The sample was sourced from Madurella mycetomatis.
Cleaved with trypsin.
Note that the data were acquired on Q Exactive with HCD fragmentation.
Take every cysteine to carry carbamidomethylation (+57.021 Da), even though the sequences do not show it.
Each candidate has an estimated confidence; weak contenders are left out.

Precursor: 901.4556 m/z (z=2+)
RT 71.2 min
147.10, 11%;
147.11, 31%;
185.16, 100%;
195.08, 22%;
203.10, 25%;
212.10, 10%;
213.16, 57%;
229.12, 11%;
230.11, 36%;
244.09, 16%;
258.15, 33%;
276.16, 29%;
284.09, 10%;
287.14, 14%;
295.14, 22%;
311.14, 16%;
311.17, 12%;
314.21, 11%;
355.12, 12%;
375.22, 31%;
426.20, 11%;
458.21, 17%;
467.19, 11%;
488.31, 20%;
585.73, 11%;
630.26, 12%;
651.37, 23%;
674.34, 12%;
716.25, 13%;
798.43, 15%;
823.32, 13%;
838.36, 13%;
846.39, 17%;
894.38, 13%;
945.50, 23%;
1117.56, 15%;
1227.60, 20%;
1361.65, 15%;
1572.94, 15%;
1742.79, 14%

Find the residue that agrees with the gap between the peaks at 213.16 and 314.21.
Taking the difference yields 101.05, in agreement with threonine (T), residue mass 101.05.

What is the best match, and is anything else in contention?
1. VITQGDAGDFFYIVEK [99%]

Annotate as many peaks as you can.
147.11 → y1
185.16 → a2
212.10 → internal TQ-H2O
213.16 → b2
229.12 → internal VE
230.11 → internal TQ
244.09 → internal GDA
258.15 → y2-H2O
276.16 → y2
287.14 → internal TQG
295.14 → internal FF
311.14 → internal FY
314.21 → b3
375.22 → y3
458.21 → internal FFY
467.19 → internal GDFF
488.31 → y4
651.37 → y5
798.43 → y6
945.50 → y7
1117.56 → y9

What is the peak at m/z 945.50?
Ion y7 is the peak at m/z 945.50: the last 7 residues (FFYIVEK), charge 1+.